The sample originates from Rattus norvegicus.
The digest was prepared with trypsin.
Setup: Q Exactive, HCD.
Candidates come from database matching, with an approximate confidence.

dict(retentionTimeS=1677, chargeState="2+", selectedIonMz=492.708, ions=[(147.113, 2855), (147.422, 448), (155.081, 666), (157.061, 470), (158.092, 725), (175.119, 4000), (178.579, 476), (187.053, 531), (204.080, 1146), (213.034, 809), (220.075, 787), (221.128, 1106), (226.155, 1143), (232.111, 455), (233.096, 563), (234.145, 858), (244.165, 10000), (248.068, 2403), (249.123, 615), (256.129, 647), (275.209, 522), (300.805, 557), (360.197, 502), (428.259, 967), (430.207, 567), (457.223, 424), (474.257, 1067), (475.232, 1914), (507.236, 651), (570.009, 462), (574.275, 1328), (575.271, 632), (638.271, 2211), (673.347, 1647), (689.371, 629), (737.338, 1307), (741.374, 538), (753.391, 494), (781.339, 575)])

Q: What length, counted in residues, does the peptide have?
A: Its length is 8 residues.

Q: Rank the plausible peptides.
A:
1. SC(cam)VMM(ox)QGR [0.90]
2. SC(cam)VM(ox)MQGR [0.10]

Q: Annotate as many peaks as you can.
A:
m/z 175.119: y1
m/z 360.197: y3
m/z 507.236: y4
m/z 638.271: y5
m/z 737.338: y6
m/z 248.068: b2
m/z 158.092: y1-NH3
m/z 574.275: y5-CH4SO
m/z 220.075: a2